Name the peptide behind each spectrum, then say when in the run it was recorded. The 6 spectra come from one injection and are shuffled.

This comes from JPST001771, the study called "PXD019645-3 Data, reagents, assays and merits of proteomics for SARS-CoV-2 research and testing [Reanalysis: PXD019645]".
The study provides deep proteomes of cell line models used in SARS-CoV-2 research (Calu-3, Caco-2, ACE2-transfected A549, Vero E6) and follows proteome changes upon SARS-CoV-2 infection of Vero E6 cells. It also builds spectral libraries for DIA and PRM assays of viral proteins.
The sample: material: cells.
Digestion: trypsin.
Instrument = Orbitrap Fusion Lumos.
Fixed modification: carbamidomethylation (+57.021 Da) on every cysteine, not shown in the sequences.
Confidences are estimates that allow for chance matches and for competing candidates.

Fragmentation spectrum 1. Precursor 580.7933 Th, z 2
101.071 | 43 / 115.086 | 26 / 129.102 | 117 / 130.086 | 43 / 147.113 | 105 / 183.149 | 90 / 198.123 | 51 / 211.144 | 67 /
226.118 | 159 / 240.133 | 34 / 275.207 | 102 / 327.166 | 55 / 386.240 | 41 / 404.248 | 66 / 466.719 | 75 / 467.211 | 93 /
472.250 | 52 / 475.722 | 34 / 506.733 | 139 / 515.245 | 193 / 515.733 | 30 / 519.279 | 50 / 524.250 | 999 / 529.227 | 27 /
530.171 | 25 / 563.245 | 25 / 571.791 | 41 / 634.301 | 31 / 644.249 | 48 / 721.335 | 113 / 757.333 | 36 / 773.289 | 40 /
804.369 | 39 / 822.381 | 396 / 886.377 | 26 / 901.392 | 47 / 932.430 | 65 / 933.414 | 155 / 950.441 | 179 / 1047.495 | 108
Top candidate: LPQTSDDEKK - almost certain
Peak assignments:
101.071 | 43 "immonium Q" / 115.086 | 26 "?" / 129.102 | 117 "y(1)-H2O" / 130.086 | 43 "y(1)-NH3" / 147.113 | 105 "y(1)" / 183.149 | 90 "a(2)" / 198.123 | 51 "internal-PQ-CO" / 211.144 | 67 "b(2)" /
226.118 | 159 "internal-PQ" / 240.133 | 34 "?" / 275.207 | 102 "y(2)" / 327.166 | 55 "internal-PQT" / 386.240 | 41 "y(3)-H2O" / 404.248 | 66 "y(3)" / 466.719 | 75 "y(8)-H2O²⁺" / 467.211 | 93 "y(8)-NH3²⁺" /
472.250 | 52 "?" / 475.722 | 34 "y(8)²⁺" / 506.733 | 139 "?" / 515.245 | 193 "y(9)-H2O²⁺" / 515.733 | 30 "y(9)-NH3²⁺" / 519.279 | 50 "y(4)" / 524.250 | 999 "y(9)²⁺" / 529.227 | 27 "internal-PQTSD" /
530.171 | 25 "?" / 563.245 | 25 "?" / 571.791 | 41 "p-H2O²⁺" / 634.301 | 31 "y(5)" / 644.249 | 48 "internal-PQTSDD" / 721.335 | 113 "y(6)" / 757.333 | 36 "b(7)" / 773.289 | 40 "?" /
804.369 | 39 "y(7)-H2O" / 822.381 | 396 "y(7)" / 886.377 | 26 "b(8)" / 901.392 | 47 "?" / 932.430 | 65 "y(8)-H2O" / 933.414 | 155 "y(8)-NH3" / 950.441 | 179 "y(8)" / 1047.495 | 108 "y(9)"
Elution time: 2.7 minutes

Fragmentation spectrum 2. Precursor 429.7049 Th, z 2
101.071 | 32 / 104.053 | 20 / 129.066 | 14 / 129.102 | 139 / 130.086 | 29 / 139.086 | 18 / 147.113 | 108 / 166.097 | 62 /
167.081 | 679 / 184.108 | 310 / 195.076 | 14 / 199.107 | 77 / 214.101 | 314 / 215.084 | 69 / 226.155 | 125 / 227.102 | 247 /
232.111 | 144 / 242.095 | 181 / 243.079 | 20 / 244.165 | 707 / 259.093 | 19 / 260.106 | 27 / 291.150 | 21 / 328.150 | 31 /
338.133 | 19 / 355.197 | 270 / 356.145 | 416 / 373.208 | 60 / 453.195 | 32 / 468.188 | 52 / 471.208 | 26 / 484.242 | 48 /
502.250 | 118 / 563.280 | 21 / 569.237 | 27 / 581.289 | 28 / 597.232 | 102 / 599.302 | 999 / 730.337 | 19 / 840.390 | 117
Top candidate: QMPEEPK - almost certain
Peak assignments:
101.071 | 32 "a(1)" / 104.053 | 20 "immonium M" / 129.066 | 14 "?" / 129.102 | 139 "y(1)-H2O" / 130.086 | 29 "y(1)-NH3" / 139.086 | 18 "?" / 147.113 | 108 "y(1)" / 166.097 | 62 "?" /
167.081 | 679 "?" / 184.108 | 310 "?" / 195.076 | 14 "?" / 199.107 | 77 "internal-PE-CO" / 214.101 | 314 "?" / 215.084 | 69 "?" / 226.155 | 125 "y(2)-H2O" / 227.102 | 247 "internal-PE" /
232.111 | 144 "a(2)" / 242.095 | 181 "b(2)-H2O" / 243.079 | 20 "b(2)-NH3" / 244.165 | 707 "y(2)" / 259.093 | 19 "internal-EE" / 260.106 | 27 "b(2)" / 291.150 | 21 "y(5)-H2O²⁺" / 328.150 | 31 "?" /
338.133 | 19 "internal-PEE-H2O" / 355.197 | 270 "y(3)-H2O" / 356.145 | 416 "internal-PEE" / 373.208 | 60 "y(3)" / 453.195 | 32 "internal-PEEP" / 468.188 | 52 "b(4)-H2O" / 471.208 | 26 "?" / 484.242 | 48 "y(4)-H2O" /
502.250 | 118 "y(4)" / 563.280 | 21 "?" / 569.237 | 27 "?" / 581.289 | 28 "y(5)-H2O" / 597.232 | 102 "b(5)-H2O" / 599.302 | 999 "y(5)" / 730.337 | 19 "y(6)" / 840.390 | 117 "?"
Elution time: 3.7 minutes

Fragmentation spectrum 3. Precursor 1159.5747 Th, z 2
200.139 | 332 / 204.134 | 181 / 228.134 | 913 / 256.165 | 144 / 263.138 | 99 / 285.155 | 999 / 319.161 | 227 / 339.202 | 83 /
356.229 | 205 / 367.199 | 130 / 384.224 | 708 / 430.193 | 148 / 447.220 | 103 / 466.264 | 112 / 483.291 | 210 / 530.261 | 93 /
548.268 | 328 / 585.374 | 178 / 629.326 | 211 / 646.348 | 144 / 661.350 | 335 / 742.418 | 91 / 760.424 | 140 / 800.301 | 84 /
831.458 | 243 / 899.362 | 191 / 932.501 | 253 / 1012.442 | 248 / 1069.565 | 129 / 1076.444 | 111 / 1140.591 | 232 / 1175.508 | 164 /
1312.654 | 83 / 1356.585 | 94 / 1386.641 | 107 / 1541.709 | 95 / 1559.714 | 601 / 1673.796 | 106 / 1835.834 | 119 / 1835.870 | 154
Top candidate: NLGVVYISCGDAHTAVLTQDGK - almost certain
Peak assignments:
200.139 | 332 "a(2)" / 204.134 | 181 "y(2)" / 228.134 | 913 "b(2)" / 256.165 | 144 "internal-GVV" / 263.138 | 99 "internal-VY" / 285.155 | 999 "b(3)" / 319.161 | 227 "y(3)" / 339.202 | 83 "?" /
356.229 | 205 "a(4)" / 367.199 | 130 "b(4)-NH3" / 384.224 | 708 "b(4)" / 430.193 | 148 "y(4)-NH3" / 447.220 | 103 "y(4)" / 466.264 | 112 "b(5)-NH3" / 483.291 | 210 "b(5)" / 530.261 | 93 "y(5)-H2O" /
548.268 | 328 "y(5)" / 585.374 | 178 "?" / 629.326 | 211 "b(6)-NH3" / 646.348 | 144 "b(6)" / 661.350 | 335 "y(6)" / 742.418 | 91 "b(7)-NH3" / 760.424 | 140 "y(7)" / 800.301 | 84 "?" /
831.458 | 243 "y(8)" / 899.362 | 191 "?" / 932.501 | 253 "y(9)" / 1012.442 | 248 "?" / 1069.565 | 129 "y(10)" / 1076.444 | 111 "?" / 1140.591 | 232 "y(11)" / 1175.508 | 164 "?" /
1312.654 | 83 "y(13)" / 1356.585 | 94 "?" / 1386.641 | 107 "b(13)" / 1541.709 | 95 "b(15)-NH3" / 1559.714 | 601 "y(15)" / 1673.796 | 106 "?" / 1835.834 | 119 "?" / 1835.870 | 154 "y(17)"
Elution time: 10.7 minutes

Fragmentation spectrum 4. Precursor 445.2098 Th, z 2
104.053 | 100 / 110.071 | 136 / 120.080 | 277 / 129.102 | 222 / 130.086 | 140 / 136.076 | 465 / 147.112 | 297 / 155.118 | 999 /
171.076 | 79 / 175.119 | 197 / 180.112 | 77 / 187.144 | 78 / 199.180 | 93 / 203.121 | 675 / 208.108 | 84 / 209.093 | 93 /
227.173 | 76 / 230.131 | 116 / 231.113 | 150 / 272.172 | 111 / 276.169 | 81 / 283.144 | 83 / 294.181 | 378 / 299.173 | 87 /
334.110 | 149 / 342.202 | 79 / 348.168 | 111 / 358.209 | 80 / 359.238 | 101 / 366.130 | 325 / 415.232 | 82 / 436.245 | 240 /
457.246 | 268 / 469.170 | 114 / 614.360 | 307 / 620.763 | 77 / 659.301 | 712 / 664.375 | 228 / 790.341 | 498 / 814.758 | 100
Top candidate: VMSDYFK - almost certain
Peak assignments:
104.053 | 100 "immonium M" / 110.071 | 136 "?" / 120.080 | 277 "immonium F" / 129.102 | 222 "y(1)-H2O" / 130.086 | 140 "y(1)-NH3" / 136.076 | 465 "immonium Y" / 147.112 | 297 "y(1)" / 155.118 | 999 "?" /
171.076 | 79 "?" / 175.119 | 197 "?" / 180.112 | 77 "?" / 187.144 | 78 "?" / 199.180 | 93 "?" / 203.121 | 675 "a(2)" / 208.108 | 84 "?" / 209.093 | 93 "?" /
227.173 | 76 "?" / 230.131 | 116 "?" / 231.113 | 150 "b(2)" / 272.172 | 111 "?" / 276.169 | 81 "y(2)-H2O" / 283.144 | 83 "?" / 294.181 | 378 "y(2)" / 299.173 | 87 "?" /
334.110 | 149 "?" / 342.202 | 79 "?" / 348.168 | 111 "?" / 358.209 | 80 "?" / 359.238 | 101 "?" / 366.130 | 325 "internal-SDY" / 415.232 | 82 "?" / 436.245 | 240 "?" /
457.246 | 268 "y(3)" / 469.170 | 114 "?" / 614.360 | 307 "?" / 620.763 | 77 "?" / 659.301 | 712 "y(5)" / 664.375 | 228 "?" / 790.341 | 498 "y(6)" / 814.758 | 100 "?"
Elution time: 7.9 minutes

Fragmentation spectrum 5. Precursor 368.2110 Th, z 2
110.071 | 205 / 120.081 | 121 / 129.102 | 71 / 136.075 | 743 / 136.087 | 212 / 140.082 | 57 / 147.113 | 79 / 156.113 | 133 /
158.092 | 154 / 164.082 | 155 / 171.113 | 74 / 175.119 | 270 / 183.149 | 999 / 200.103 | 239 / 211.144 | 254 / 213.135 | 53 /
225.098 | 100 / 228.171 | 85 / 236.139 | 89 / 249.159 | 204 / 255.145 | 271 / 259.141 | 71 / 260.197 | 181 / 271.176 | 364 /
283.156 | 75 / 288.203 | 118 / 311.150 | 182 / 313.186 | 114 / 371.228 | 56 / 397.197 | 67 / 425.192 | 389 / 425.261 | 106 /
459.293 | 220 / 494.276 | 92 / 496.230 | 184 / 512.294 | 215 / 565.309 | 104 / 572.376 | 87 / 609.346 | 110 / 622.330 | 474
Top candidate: IGAAFTR - almost certain
Peak assignments:
110.071 | 205 "?" / 120.081 | 121 "immonium F" / 129.102 | 71 "?" / 136.075 | 743 "?" / 136.087 | 212 "?" / 140.082 | 57 "?" / 147.113 | 79 "?" / 156.113 | 133 "?" /
158.092 | 154 "y(1)-NH3" / 164.082 | 155 "?" / 171.113 | 74 "b(2)" / 175.119 | 270 "y(1)" / 183.149 | 999 "?" / 200.103 | 239 "?" / 211.144 | 254 "?" / 213.135 | 53 "?" /
225.098 | 100 "?" / 228.171 | 85 "?" / 236.139 | 89 "?" / 249.159 | 204 "?" / 255.145 | 271 "?" / 259.141 | 71 "y(2)-NH3" / 260.197 | 181 "?" / 271.176 | 364 "?" /
283.156 | 75 "y(5)²⁺" / 288.203 | 118 "?" / 311.150 | 182 "?" / 313.186 | 114 "b(4)" / 371.228 | 56 "?" / 397.197 | 67 "?" / 425.192 | 389 "?" / 425.261 | 106 "?" /
459.293 | 220 "?" / 494.276 | 92 "y(4)" / 496.230 | 184 "?" / 512.294 | 215 "?" / 565.309 | 104 "y(5)" / 572.376 | 87 "?" / 609.346 | 110 "?" / 622.330 | 474 "y(6)"
Elution time: 5.6 minutes

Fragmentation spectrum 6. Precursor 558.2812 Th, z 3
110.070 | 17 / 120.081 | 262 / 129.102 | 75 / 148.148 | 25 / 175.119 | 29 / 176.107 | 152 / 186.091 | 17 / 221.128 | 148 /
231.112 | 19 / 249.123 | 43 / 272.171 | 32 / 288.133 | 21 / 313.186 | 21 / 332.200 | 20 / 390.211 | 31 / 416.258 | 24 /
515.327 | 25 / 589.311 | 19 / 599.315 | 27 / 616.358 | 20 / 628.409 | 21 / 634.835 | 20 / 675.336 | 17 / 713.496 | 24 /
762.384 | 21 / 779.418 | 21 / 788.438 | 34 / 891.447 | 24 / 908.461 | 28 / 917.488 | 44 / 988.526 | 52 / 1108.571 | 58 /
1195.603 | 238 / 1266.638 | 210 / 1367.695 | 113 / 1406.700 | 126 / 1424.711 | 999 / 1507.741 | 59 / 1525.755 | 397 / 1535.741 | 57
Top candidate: FTGTASSIEYSTRPR - almost certain
Peak assignments:
110.070 | 17 "?" / 120.081 | 262 "immonium F" / 129.102 | 75 "?" / 148.148 | 25 "?" / 175.119 | 29 "y(1)" / 176.107 | 152 "?" / 186.091 | 17 "?" / 221.128 | 148 "a(2)" /
231.112 | 19 "b(2)-H2O" / 249.123 | 43 "b(2)" / 272.171 | 32 "y(2)" / 288.133 | 21 "b(3)-H2O" / 313.186 | 21 "?" / 332.200 | 20 "?" / 390.211 | 31 "y(6)²⁺" / 416.258 | 24 "?" /
515.327 | 25 "?" / 589.311 | 19 "?" / 599.315 | 27 "?" / 616.358 | 20 "?" / 628.409 | 21 "?" / 634.835 | 20 "?" / 675.336 | 17 "y(12)-H2O²⁺" / 713.496 | 24 "?" /
762.384 | 21 "y(6)-NH3" / 779.418 | 21 "y(6)" / 788.438 | 34 "?" / 891.447 | 24 "?" / 908.461 | 28 "y(7)" / 917.488 | 44 "?" / 988.526 | 52 "?" / 1108.571 | 58 "y(9)" /
1195.603 | 238 "y(10)" / 1266.638 | 210 "y(11)" / 1367.695 | 113 "y(12)" / 1406.700 | 126 "y(13)-H2O" / 1424.711 | 999 "y(13)" / 1507.741 | 59 "y(14)-H2O" / 1525.755 | 397 "y(14)" / 1535.741 | 57 "?"
Elution time: 6.3 minutes